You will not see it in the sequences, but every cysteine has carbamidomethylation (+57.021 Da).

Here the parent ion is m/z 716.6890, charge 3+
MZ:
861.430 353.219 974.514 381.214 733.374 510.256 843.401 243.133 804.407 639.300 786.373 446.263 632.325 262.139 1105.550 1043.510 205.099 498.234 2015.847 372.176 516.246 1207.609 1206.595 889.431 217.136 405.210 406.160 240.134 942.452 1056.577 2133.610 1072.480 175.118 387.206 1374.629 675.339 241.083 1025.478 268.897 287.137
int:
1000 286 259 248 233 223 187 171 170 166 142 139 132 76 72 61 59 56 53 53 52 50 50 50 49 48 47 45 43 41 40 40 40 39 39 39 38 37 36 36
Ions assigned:
* 262.139 = y2 +DK
* 446.263 = y4 +AI
* 632.325 = y6 +AD
* 733.374 = y7 +T
* 804.407 = y8 +A
* 861.430 = y9 +G
* 974.514 = y10 +I
* 1105.550 = y11 +M
* 1206.595 = y12 +T
* 381.214 = b4
* 510.256 = b5 +E
* 639.300 = b6 +E
* 786.373 = b7 +F
* 843.401 = b8 +G
* 942.452 = b9 +V
* 1043.510 = b10 +T
* 1025.478 = b10-H2O
* 240.134 = a3
* 353.219 = a4
* 205.099 = internal FG
* 243.133 = internal LE
* 372.176 = internal LEE
* 405.210 = internal FGVT
* 406.160 = internal EEF
* 1207.609 = y12+i
Leading candidate: (pyro)-QGVLEEFGVTMIGATADAIDK (99%)
Modified residues: cyclisation to pyroglutamate on the N-terminus; Monoisotopic mass: 2147.0456 Da; Error: -0.2 ppm; Matched intensity: 86%; Bond coverage: 14 of 20; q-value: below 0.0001; From protein: Carbamoyl phosphate synthase large chain (carB, P63737); Protein's organism: Escherichia coli; Observed mass: 2147.045 Da; Order not fixed by the main ion series: Q1-L4, A16-D17, A18-I19, D20-K21

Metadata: The origin of the sample is Escherichia coli. Benchmark for protein-based stable isotope probing (Protein-SIP) algorithms. Escherichia coli was grown to near-complete labeling on M9 glucose in which 1% or 10% of the glucose was single-carbon (13C2) or fully labeled (13C1-6) 13C glucose, in triplicate cultures. Labeled cells were then mixed with unlabeled cells at fixed ratios (50% to 99% unlabeled) to test quantification of partial labeling. Recorded for this sample: strain: K-12; material: cell pellet; medium: M9 minimal medium with glucose. Protease: trypsin. Measured on Q Exactive Plus (HCD).